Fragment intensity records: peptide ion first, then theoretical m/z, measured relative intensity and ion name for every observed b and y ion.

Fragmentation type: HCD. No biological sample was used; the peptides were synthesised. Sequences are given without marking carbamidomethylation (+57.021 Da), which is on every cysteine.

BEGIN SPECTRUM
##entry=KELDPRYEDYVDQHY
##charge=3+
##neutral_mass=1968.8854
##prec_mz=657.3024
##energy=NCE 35
      mass       Int.        Ion
   182.081         27       y(1)
   258.145         13       b(2)
   319.140        100       y(2)
   331.151          1   y(5)(2+)
   371.229          9       b(3)
   412.682          4   y(6)(2+)
   447.199         14       y(3)
   486.256         77       b(4)
   516.261          1   b(8)(2+)
   562.226         13       y(4)
   573.775         10   b(9)(2+)
   655.307          7  b(10)(2+)
   661.294         79       y(5)
   694.299          1  y(10)(2+)
   704.841          4  b(11)(2+)
   742.826         89  y(11)(2+)
   762.354          9  b(12)(2+)
   824.357         27       y(6)
   826.384          2  b(13)(2+)
   856.881          2  y(13)(2+)
   921.402          5  y(14)(2+)
   939.384          3       y(7)
  1146.543          3       b(9)
  1231.490          1       y(9)
  1309.606          1      b(10)
END SPECTRUM

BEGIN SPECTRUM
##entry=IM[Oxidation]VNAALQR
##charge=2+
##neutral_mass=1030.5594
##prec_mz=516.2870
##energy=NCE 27
      mass       Int.        Ion
   175.119          5       y(1)
   261.127         67       b(2)
   303.178          6       y(2)
   336.693          1   y(6)(2+)
   360.195         11       b(3)
   386.227          1   y(7)(2+)
   416.262          9       y(3)
   459.745         23   y(8)(2+)
   474.238          3       b(4)
   487.299         17       y(4)
   545.275          3       b(5)
   558.336         16       y(5)
   616.312          2       b(6)
   672.379         49       y(6)
   729.396          1       b(7)
   771.447        100       y(7)
   857.455          1       b(8)
   918.483         10       y(8)
END SPECTRUM

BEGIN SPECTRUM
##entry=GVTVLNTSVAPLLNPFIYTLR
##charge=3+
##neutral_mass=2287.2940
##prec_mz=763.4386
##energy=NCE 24
      mass       Int.        Ion
   157.097          8       b(2)
   175.119         12       y(1)
   258.145         24       b(3)
   357.213         18       b(4)
   455.263         58   y(7)(2+)
   470.297         15       b(5)
   512.285         23   y(8)(2+)
   552.314         36       y(4)
   665.398         26       y(5)
   673.895         36  y(11)(2+)
   709.414         20  y(12)(2+)
   812.466         15       y(6)
   871.488         22       b(9)
   909.519        100       y(7)
   942.525         16      b(10)
   966.551          9  y(17)(2+)
  1023.562         47       y(8)
  1136.646         13       y(9)
  1152.662         14      b(12)
  1265.746          7      b(13)
  1346.783         28      y(11)
  1379.789          7      b(14)
  1417.820         12      y(12)
END SPECTRUM

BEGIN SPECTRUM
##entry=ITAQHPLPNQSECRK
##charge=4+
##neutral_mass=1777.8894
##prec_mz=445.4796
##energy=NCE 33
      mass       Int.        Ion
   147.113          6       y(1)
   215.139          9       b(2)
   232.126          2   y(3)(2+)
   296.647          1   y(4)(2+)
   303.214          2       y(2)
   324.677          3   b(6)(2+)
   340.163         12   y(8)(3+)
   340.163         12   y(5)(2+)
   404.193          4   y(6)(2+)
   410.208         15  y(10)(3+)
   455.895         11  y(11)(3+)
   461.214          6   y(7)(2+)
   463.245         17       y(3)
   509.740        100   y(8)(2+)
   522.260          6  y(13)(3+)
   555.942         22  y(14)(3+)
   566.282         13   y(9)(2+)
   592.287         26       y(4)
   614.809         60  y(10)(2+)
   648.346         32       b(6)
   679.319         49       y(5)
   683.338         20  y(11)(2+)
   738.849          5  b(13)(2+)
   747.368          3  y(12)(2+)
   782.886          2  y(13)(2+)
   807.378         16       y(6)
   921.421         11       y(7)
  1018.473         32       y(8)
  1131.557          3       y(9)
  1228.610          6      y(10)
END SPECTRUM

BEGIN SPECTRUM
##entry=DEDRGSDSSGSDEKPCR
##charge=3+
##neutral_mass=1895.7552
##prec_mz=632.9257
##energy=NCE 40
      mass       Int.        Ion
   175.119         15       y(1)
   245.077          8       b(2)
   280.652          7   y(4)(2+)
   432.202        100       y(3)
   446.203          6   y(7)(2+)
   474.714          9   y(8)(2+)
   518.230          6   y(9)(2+)
   560.297         22       y(4)
   561.746          7  y(10)(2+)
   660.258          8       b(6)
   689.340         16       y(5)
   775.285         31       b(7)
   804.367         25       y(6)
   862.317         11       b(8)
   891.399          7       y(7)
   948.420         10       y(8)
  1006.371         10      b(10)
  1035.452          8       y(9)
  1208.430         21      b(12)
  1337.472          7      b(13)
END SPECTRUM

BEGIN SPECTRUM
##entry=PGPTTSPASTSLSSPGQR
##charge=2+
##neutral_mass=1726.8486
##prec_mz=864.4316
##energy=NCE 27
      mass       Int.        Ion
   155.081          8       b(2)
   175.119          6       y(1)
   353.182         11       b(4)
   454.230         10       b(5)
   457.252         18       y(4)
   541.262         28       b(6)
   544.284         11       y(5)
   594.304          4  y(12)(2+)
   631.316         15       y(6)
   638.314          2       b(7)
   709.352          6       b(8)
   744.400          3       y(7)
   787.394         61  y(16)(2+)
   796.384          4       b(9)
   815.905         28  y(17)(2+)
   831.432         12       y(8)
   932.480          8       y(9)
  1019.512         13      y(10)
  1090.549          4      y(11)
  1097.547          4      b(12)
  1187.601        100      y(12)
  1271.611          3      b(14)
  1274.634         42      y(13)
  1375.681         20      y(14)
  1476.729          4      y(15)
END SPECTRUM

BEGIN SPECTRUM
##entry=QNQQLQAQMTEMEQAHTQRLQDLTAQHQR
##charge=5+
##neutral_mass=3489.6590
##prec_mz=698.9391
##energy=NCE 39
      mass       Int.        Ion
   175.119         94       y(1)
   243.109         36       b(2)
   303.178         27       y(2)
   320.170          6   y(5)(2+)
   370.694         17   y(6)(2+)
   371.167         56       b(3)
   440.236         33       y(3)
   499.226        100       b(4)
   568.295         19       y(4)
   577.971          9  y(14)(3+)
   612.310         33       b(5)
   639.332         37       y(5)
   687.351          6  y(17)(3+)
   731.031          9  y(18)(3+)
   740.369         41       b(6)
   740.380         41       y(6)
   747.400         27  y(12)(2+)
   797.924         64  y(13)(2+)
   811.406          9       b(7)
   853.464         73       y(7)
   866.453         63  y(14)(2+)
   901.972         72  y(15)(2+)
   966.001         38  y(16)(2+)
   968.491         20       y(8)
  1030.523         32  y(17)(2+)
  1096.043         23  y(18)(2+)
  1096.549         44       y(9)
  1160.564         17  y(19)(2+)
  1209.633         10      y(10)
  1211.088         11  y(20)(2+)
  1276.608         10  y(21)(2+)
END SPECTRUM